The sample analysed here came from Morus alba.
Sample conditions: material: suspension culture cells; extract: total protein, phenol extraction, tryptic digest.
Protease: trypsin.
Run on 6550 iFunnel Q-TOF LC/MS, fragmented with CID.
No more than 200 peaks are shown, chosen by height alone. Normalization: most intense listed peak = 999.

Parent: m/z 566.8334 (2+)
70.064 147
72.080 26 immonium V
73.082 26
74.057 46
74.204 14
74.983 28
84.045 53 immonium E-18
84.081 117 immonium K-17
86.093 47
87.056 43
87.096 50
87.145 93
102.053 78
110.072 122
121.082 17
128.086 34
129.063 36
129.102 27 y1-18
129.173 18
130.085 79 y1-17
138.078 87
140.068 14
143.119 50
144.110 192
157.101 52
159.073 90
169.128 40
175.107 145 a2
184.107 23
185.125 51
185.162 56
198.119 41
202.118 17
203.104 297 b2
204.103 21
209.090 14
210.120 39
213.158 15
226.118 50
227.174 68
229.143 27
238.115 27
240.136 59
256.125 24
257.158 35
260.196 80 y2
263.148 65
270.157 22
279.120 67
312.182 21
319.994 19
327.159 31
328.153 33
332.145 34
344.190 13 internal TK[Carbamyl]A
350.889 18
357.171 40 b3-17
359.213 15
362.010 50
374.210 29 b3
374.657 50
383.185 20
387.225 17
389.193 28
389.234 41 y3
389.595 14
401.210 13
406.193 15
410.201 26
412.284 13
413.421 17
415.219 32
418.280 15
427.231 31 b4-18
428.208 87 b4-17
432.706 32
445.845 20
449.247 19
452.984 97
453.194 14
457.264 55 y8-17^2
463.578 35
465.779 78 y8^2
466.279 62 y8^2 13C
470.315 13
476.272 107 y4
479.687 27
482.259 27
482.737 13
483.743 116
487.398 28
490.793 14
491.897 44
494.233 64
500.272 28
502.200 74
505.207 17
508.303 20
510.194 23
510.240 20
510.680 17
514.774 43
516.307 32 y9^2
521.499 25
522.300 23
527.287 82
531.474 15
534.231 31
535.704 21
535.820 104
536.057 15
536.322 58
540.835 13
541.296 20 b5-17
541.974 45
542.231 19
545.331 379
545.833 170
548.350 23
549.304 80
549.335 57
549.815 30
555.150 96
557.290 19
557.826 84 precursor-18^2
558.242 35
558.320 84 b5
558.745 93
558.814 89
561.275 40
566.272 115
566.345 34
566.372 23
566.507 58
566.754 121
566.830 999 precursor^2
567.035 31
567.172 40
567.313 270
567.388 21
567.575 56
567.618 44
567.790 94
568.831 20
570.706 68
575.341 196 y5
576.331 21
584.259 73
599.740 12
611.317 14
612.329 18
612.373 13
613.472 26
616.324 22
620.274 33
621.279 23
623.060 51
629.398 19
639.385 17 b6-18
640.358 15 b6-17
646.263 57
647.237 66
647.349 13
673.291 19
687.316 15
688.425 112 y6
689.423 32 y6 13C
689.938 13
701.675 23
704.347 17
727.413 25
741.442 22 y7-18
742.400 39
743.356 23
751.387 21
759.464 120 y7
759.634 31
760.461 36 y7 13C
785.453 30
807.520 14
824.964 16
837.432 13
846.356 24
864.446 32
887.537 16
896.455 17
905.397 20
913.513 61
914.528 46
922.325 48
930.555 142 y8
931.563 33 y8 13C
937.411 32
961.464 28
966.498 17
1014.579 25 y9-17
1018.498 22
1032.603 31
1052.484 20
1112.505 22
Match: TTK[Carbamyl]ALVSELK
Match probability: 0.90
PTMs: carbamylation on K3
Precursor error: +2.0 ppm
Explained intensity: 32%
Bonds covered: 8 of 9
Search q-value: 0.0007
Residues the ladder does not order: L9-K10